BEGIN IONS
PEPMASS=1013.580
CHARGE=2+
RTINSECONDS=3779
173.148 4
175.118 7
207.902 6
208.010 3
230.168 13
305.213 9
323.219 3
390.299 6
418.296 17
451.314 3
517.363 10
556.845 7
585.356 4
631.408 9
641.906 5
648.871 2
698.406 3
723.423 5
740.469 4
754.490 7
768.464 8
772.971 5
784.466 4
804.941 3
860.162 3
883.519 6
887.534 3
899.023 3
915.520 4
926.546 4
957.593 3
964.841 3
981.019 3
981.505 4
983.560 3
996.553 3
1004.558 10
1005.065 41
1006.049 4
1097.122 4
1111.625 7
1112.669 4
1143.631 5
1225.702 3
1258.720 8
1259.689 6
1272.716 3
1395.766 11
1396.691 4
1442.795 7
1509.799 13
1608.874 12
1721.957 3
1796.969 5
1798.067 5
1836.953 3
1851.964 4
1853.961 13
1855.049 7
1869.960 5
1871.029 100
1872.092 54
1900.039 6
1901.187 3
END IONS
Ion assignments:
y1 175.118
whole tag 305.213
a1 390.299
b1 418.296
b2 517.363
b3 631.408
a4 740.469
y3 754.490
b4 768.464
y10^2 804.941
y4 883.519
a5 887.534
b5 915.520
b10^2 926.546
parent-NH3^2 1005.065
y6 1111.625
b7 1143.631
y7 1258.720
y8 1395.766
y9 1509.799
y10 1608.874
Candidate: [+304.2071]-LVNHFVEEFK[+304.2071]R
Reliability: 0.99
Modified residues: a TMTpro tag on the N-terminus and a TMTpro tag on K10
Calculated mass: 2025.1657 Da
Bonds covered: 8 of 10
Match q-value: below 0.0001
Precursor neutral mass: 2025.145 Da

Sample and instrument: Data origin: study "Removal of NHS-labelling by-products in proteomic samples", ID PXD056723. Species in the dataset: Homo sapiens and Bos taurus. Recorded for this sample: strain: Expi293; material: cell line tryptic peptides; treatment: Tris quench. The enzyme used for digestion was trypsin. Tandem mass spectra were obtained on Orbitrap Ascend by means of HCD fragmentation.